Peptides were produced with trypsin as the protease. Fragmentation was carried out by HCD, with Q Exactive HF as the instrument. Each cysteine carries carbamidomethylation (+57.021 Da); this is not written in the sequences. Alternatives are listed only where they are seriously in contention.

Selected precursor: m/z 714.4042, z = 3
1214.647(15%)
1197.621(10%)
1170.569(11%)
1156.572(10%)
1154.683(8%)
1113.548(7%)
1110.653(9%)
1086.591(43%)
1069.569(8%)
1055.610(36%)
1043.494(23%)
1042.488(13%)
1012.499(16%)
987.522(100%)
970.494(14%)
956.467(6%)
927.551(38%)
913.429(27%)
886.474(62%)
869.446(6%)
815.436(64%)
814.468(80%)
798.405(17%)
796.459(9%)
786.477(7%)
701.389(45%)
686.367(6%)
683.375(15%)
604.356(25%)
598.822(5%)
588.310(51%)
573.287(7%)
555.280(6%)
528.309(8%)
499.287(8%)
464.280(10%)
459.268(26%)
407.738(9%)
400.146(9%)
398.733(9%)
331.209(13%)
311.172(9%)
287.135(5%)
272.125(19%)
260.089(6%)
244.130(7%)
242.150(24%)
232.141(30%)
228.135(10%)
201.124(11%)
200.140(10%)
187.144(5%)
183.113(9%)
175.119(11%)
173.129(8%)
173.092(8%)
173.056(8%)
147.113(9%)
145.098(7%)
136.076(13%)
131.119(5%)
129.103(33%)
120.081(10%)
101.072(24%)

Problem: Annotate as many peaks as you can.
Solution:
m/z 175.119: y1
m/z 232.141: y2
m/z 331.209: y3
m/z 459.268: y4
m/z 588.310: y5
m/z 815.436: y7
m/z 886.474: y8
m/z 987.522: y9
m/z 1086.591: y10
m/z 1214.647: y11
m/z 499.287: b5
m/z 701.389: b7
m/z 814.468: b8
m/z 407.738: b8++
m/z 927.551: b9
m/z 464.280: b9++
m/z 1055.610: b10
m/z 528.309: b10++
m/z 1154.683: b11
m/z 798.405: y7-NH3
m/z 869.446: y8-NH3
m/z 970.494: y9-NH3
m/z 1069.569: y10-NH3
m/z 1197.621: y11-NH3
m/z 598.822: y11-H2O++
m/z 683.375: b7-H2O
m/z 796.459: b8-H2O
m/z 398.733: b8-H2O++
m/z 786.477: a8
m/z 145.098: internal TA-CO
m/z 173.092: internal TA
m/z 173.129: internal VT-CO
m/z 183.113: internal VT-H2O
m/z 200.140: internal QV-CO
m/z 201.124: internal VT
m/z 228.135: internal QV
m/z 242.150: internal LQ
m/z 287.135: internal TAN
m/z 101.072: imm Q

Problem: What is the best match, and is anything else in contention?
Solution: KIAADTTLLQVTANLEQVGR
Match probability: 99%
Looks chimeric with: DGSGTVDFDEFIK, charge 2, m/z 715.33; its peaks: y1 147.113, b2 173.056, b3 260.089, y7 913.429, y8 1012.499, y9 1113.548, y10 1170.569